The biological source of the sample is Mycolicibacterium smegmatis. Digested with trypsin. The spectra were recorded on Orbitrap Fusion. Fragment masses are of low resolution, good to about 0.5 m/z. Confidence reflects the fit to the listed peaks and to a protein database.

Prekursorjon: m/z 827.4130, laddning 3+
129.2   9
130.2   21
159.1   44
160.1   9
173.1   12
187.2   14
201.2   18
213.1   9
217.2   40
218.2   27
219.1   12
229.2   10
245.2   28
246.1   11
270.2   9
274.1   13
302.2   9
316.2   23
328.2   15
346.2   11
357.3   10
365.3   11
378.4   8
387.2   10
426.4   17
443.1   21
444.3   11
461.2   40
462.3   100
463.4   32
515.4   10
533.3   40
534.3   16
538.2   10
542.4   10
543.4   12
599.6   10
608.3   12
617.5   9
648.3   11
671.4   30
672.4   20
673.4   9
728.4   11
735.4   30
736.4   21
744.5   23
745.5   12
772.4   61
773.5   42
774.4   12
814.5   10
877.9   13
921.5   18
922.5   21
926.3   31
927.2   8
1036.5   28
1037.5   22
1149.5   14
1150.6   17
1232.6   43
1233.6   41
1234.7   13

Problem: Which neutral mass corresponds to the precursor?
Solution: Using (m/z − 1.00728) × 3, the mass is 2479.217 Da.

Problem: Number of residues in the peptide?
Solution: Number of residues: 21.

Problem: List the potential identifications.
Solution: RLSWQTPFTDVLDWSDAPFAK
How sure: almost certain
Alternative assignments: none

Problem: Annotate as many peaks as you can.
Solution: y2 218.2 | y3 365.3 | y4 462.3 | y5 533.3 | y6 648.3 | y7 735.4 | y8 921.5 | y8++ 461.2 | y9 1036.5 | y10 1149.5 | b2 270.2 | b3 357.3 | b4 543.4 | b5 671.4 | b6 772.4 | b10 1232.6 | y2-NH3 201.2 | a6 744.5 | a1 or y1-H2O 129.2 | y5-H2O or a4 515.4 | imm. W 159.1 | y4 iso1 463.4 | y5 iso1 534.3 | y9 iso1 1037.5 | b10 iso1 1233.6

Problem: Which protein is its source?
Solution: Acetyl-coenzyme A synthetase (acsA, A0R5G1), residues 336 to 356.